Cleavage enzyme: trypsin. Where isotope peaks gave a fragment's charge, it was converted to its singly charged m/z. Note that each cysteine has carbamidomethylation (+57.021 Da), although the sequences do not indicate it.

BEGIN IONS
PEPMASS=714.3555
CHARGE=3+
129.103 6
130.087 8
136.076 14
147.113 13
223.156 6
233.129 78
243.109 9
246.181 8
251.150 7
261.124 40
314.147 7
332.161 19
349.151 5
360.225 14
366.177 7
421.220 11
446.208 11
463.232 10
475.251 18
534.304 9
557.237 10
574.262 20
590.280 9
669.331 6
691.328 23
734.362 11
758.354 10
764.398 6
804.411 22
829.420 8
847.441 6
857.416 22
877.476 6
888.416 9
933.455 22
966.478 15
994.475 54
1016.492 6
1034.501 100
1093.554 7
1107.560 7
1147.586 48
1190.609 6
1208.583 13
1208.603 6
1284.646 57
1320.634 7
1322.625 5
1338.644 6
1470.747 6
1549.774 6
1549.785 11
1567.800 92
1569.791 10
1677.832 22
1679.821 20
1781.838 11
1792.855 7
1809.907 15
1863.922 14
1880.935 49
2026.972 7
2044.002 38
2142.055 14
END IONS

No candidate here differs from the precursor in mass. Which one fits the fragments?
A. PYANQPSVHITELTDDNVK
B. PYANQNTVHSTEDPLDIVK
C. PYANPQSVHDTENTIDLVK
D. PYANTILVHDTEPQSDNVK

PYANQPSVHITELTDDNVK (A).

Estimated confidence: 0.99
Peak identities:
y1 +K	147.113
y2 +V	246.181
y3 +N	360.225
y4 +D	475.251
y5 +D	590.280
y6 +T	691.328
y7 +L	804.411
y8 +E	933.455
y9 +T	1034.501
y10 +I	1147.586
y11 +H	1284.646
y13 +SV	1470.747
y14 +P	1567.800
y16 +NQ	1809.907
y17 +A	1880.935
y18 +Y	2044.002
b2 +PY	261.124
b3 +A	332.161
b4 +N	446.208
b5 +Q	574.262
b7 +PS	758.354
b8 +V	857.416
b9 +H	994.475
b10 +I	1107.560
b11 +T	1208.603
b12^2+ +E	669.331
b16	1781.838
y1-H2O	129.103
y1-NH3	130.087
y9-H2O	1016.492
y14-H2O	1549.785
y15-H2O	1677.832
y17-NH3	1863.922
y18-NH3	2026.972
b3-H2O	314.147
b5-NH3	557.237
b12-NH3	1320.634
a2	233.129
a8	829.420
a9	966.478
HI-CO internal	223.156
NQ internal	243.109
HI internal	251.150
YAN internal	349.151
PSVH internal	421.220
PSVHI internal	534.304
imm Y	136.076